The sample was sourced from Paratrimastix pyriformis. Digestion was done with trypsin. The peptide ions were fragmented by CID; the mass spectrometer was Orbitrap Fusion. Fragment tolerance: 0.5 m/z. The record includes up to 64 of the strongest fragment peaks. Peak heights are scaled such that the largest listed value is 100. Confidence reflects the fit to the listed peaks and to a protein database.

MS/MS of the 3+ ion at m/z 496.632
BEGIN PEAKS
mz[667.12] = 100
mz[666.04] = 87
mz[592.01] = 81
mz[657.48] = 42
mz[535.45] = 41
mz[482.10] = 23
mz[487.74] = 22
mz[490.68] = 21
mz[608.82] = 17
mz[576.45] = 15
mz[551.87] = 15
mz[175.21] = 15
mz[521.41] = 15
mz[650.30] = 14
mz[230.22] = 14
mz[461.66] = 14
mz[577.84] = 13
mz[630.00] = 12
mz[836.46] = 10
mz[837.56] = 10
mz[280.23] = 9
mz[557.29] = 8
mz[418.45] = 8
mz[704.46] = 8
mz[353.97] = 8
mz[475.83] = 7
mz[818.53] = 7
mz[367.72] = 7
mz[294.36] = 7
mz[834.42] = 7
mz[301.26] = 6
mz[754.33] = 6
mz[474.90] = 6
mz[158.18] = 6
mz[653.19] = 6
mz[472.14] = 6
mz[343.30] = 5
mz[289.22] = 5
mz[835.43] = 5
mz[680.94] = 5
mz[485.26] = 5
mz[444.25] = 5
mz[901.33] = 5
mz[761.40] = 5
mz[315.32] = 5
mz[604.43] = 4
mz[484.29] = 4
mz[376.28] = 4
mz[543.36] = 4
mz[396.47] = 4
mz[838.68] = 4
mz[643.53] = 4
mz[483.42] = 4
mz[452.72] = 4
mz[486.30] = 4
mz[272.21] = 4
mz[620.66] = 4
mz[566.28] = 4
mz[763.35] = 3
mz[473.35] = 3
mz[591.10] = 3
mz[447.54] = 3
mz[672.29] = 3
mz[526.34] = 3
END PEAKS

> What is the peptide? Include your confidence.
[+229.1629]-K[+229.1629]FTSFLMR, 99%

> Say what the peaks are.
mz,ion
175.21,y1
566.28,y4
754.33,y6
901.33,y7
418.45,b3++
461.66,b4++
535.45,b5++
592.01,b6++
657.48,b7++
818.53,b3-NH3
490.68,prec-H2O+++

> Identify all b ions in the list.
b3, b4, b5, b6 and b7.

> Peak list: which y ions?
y1, y4, y6 and y7.